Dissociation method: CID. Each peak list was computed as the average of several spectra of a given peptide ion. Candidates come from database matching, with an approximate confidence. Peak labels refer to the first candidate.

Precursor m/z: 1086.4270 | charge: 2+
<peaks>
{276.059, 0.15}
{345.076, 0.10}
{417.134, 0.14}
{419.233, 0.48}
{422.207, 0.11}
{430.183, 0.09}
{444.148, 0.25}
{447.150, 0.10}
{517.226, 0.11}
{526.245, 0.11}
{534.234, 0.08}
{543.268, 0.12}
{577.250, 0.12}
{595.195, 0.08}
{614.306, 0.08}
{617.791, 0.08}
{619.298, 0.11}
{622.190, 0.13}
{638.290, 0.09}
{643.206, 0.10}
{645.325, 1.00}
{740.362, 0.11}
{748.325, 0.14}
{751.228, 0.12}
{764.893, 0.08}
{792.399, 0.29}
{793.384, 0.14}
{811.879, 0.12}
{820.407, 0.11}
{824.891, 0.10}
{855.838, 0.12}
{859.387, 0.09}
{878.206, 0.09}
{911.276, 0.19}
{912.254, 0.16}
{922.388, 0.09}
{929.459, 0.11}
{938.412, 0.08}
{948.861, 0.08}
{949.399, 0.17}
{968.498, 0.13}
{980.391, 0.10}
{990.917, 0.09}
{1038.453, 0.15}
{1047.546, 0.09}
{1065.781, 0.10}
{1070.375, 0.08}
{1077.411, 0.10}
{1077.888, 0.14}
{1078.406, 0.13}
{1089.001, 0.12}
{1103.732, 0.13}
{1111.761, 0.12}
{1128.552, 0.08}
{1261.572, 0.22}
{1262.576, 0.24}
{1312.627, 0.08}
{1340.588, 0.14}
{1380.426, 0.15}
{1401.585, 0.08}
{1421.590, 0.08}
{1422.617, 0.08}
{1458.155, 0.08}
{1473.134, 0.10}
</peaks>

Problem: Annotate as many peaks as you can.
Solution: 276.059 (b2), 345.076 (b3-H2O), 419.233 (y3), 444.148 (b4-H2O), 622.190 (b5), 645.325 (y5), 751.228 (b6), 792.399 (y6), 855.838 (y13^2+), 911.276 (b7), 948.861 (y15^2+), 1077.411 (prec-H2O^2+), 1077.888 (prec-NH3^2+), 1078.406 (prec-NH3^2+ isotope), 1261.572 (y10), 1262.576 (y10 isotope), 1380.426 (b11), 1421.590 (y11)

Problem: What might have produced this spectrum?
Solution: DC(cam)SVC(cam)EC(cam)PENEFPEPFR
Posterior probability: 99%
Could also be: n/a

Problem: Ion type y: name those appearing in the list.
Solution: y3, y5, y6, y10, y11, y13 and y15.

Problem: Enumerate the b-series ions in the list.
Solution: b2, b5, b6, b7 and b11.

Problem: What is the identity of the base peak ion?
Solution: The ion y5 gives the peak at m/z 645.325; it corresponds to the last 5 residues (PEPFR), charge 1+.